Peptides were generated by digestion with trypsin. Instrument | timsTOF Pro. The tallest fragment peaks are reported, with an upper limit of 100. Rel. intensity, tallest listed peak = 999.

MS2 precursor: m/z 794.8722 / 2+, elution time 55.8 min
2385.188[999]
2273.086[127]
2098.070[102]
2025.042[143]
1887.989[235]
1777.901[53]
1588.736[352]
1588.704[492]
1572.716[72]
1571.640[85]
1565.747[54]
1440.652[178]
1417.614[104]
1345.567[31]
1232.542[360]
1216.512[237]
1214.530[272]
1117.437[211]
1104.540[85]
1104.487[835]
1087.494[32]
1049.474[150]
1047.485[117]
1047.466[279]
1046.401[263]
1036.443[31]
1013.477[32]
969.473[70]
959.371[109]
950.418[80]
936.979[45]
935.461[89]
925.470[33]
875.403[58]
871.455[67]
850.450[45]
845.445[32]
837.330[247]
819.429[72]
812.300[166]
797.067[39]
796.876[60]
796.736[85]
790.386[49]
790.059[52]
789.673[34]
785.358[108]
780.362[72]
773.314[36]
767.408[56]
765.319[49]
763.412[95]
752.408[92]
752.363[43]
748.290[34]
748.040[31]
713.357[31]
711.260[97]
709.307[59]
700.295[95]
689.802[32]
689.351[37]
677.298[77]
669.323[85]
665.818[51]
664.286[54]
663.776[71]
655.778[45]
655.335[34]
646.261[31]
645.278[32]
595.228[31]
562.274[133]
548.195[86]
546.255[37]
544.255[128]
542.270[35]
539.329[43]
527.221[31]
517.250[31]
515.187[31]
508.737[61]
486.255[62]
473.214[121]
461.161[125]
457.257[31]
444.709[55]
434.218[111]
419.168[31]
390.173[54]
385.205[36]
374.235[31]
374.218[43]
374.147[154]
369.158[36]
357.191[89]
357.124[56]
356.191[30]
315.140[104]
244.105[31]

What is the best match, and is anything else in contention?
LGWQGPLC[Carbamidomethyl]DQC[Carbamidomethyl]VR, probability 0.99

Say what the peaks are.
b_3 = 357.191, y_6 2+ = 419.168, y_3 = 434.218, b_5 = 542.270, y_4 = 562.274, y_5 = 677.298, b_7 = 752.408, y_6 = 837.330, y_7 = 950.418, y_8 = 1047.466, y_9 = 1104.487, y_10-H2O = 1214.530, y_10 = 1232.542, parent = 1588.736

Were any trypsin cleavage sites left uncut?
Count: 0.